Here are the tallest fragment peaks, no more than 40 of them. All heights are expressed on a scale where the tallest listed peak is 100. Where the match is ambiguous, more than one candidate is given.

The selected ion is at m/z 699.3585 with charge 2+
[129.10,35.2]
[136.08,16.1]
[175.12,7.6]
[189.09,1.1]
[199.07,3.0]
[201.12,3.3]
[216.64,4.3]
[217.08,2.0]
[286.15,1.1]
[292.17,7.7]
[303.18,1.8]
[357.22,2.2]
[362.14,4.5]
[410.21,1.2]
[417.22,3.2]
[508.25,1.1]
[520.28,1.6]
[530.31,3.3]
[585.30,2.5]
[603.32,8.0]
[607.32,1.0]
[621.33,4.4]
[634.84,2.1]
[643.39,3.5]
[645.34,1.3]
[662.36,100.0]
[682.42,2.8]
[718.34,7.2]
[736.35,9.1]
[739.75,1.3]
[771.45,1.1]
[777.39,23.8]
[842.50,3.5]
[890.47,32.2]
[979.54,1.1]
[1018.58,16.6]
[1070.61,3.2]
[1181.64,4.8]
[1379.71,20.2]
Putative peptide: ESYKLDPYVQR (0.99)
Mods: none; Matched intensity: 74%; Protein: Cytoplasmic dynein 1 heavy chain 1 (DYNC1H1, Q14204); Protein's organism: Homo sapiens; Order taken from the database: P7-V9
Interpreted peaks: {"136.08": "Y immonium", "175.12": "y1", "189.09": "a2", "199.07": "b2-H2O", "217.08": "b2", "286.15": "y2-NH3", "292.17": "int. YK", "303.18": "y2", "357.22": "int. KLD", "362.14": "b3-H2O", "508.25": "b4", "520.28": "int. YKLD", "603.32": "b5-H2O", "621.33": "b5", "634.84": "y10 2+", "645.34": "y5-NH3", "662.36": "y5", "718.34": "b6-H2O", "736.35": "b6", "777.39": "y6", "890.47": "y7", "1018.58": "y8", "1181.64": "y9"}

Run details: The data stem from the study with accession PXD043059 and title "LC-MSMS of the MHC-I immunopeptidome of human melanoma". Species: Homo sapiens. Take into account that no protease digestion was applied to these peptides. The instrument in this experiment was orbitrap.